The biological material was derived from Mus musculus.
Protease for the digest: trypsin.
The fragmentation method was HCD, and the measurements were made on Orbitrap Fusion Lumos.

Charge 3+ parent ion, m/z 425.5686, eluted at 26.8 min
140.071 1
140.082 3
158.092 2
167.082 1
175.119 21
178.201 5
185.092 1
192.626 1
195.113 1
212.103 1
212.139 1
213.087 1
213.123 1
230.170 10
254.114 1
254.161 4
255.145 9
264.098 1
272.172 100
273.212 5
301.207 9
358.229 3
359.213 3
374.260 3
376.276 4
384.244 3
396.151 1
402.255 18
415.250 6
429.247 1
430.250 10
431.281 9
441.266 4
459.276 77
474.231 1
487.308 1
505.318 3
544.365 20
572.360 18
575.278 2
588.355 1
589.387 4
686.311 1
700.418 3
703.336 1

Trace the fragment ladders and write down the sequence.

The neutral mass calculated from the precursor m/z 425.5686 and charge 3+ is 1273.684 Da.

The y ions, taken from the C-terminus, build up from water plus a proton (19.018):
y1 175.119: +156.101 = R
y2 272.172: +97.053 = P
y4 474.231: +202.059 = perhaps A + M, or D + S (order unknown)
y5 575.278: +101.047 = T
y6 703.336: +128.058 = Q
From the last y ion to the intact peptide (MH+): 571.36 = perhaps R + W, after taking off the terminal +229.16 (order unknown)

b series read N-terminus first; origin at a proton (1.007):
b1 301.207: +300.200 = A with the terminal +229.16
b2 402.255: +101.048 = T
b3 459.276: +57.021 = G
b4 572.360: +113.084 = L/I
b5 700.418: +128.058 = Q

The steps fix [TMT6plex]-ATGLQT[gap 202.059]PR, where a mass stands for residues that they leave open. I and L are not distinguished.

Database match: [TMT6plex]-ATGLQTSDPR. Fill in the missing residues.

202.059 = SD (calculated 202.059)
Total: 1273.683 Da calculated, 1273.684 Da from the precursor.

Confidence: 99%
Annotation:
272.172	y2
459.276	b3
175.119	y1
544.365	a4
402.255	b2
572.360	b4
230.170	intact tag
255.145	y2-NH3
301.207	b1
431.281	a3
273.212	a1
441.266	b3-H2O
254.161	y2-H2O
700.418	b5
384.244	b2-H2O
374.260	a2
158.092	y1-NH3
575.278	y5
185.092	int(DP-CO)
213.087	int(DP)
703.336	y6
686.311	y6-NH3
474.231	y4